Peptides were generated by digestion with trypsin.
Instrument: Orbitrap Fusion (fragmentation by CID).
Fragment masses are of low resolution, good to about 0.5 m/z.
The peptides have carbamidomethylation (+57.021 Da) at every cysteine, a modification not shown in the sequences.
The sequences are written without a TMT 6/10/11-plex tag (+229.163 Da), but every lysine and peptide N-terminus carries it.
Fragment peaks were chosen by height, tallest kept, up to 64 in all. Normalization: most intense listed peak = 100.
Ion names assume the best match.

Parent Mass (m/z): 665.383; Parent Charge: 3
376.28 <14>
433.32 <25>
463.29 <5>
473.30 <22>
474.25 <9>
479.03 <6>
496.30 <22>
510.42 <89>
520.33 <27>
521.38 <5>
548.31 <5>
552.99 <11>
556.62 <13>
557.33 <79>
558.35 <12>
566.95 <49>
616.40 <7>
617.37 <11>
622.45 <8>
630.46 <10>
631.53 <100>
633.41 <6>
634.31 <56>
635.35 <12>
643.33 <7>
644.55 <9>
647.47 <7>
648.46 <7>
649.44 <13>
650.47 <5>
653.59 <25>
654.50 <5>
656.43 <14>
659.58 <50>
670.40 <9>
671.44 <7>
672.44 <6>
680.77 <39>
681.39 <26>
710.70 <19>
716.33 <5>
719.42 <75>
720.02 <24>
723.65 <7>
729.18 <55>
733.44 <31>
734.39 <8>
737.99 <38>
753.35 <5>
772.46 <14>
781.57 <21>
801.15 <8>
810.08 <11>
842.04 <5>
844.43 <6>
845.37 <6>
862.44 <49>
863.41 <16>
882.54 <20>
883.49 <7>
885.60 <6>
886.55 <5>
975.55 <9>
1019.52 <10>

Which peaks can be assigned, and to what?
y1 (376.28); y2 (433.32); b7(2+) (510.42); y3 (520.33); y3+i (521.38); b3 (557.33); b3+i (558.35); b8(2+) (566.95); y4-H2O (616.40); y4-NH3 (617.37); b9(2+) (631.53); y4 (634.31); y4+i (635.35); p-H2O(3+) (659.58); b4 (670.40); b10(2+) (680.77); y11(2+) (719.42); y5 (733.44); y5+i (734.39); b11(2+) (737.99); b12-H2O(2+) (772.46); b12(2+) (781.57); b13(2+) (810.08); y6-H2O (844.43); y6 (862.44); y6+i (863.41); b6 (882.54); b6+i (883.49); y7 (975.55); b7 (1019.52)

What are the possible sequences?
1. IVDLPDHIEVNSGK: high, 99%

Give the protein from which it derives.
Angiopoietin-1 receptor (TEK, Q02763), residues 352 to 365.

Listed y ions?
y1, y2, y3, y4, y5, y6, y7 and y11.

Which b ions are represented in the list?
b3, b4, b6, b7, b8, b9, b10, b11, b12 and b13.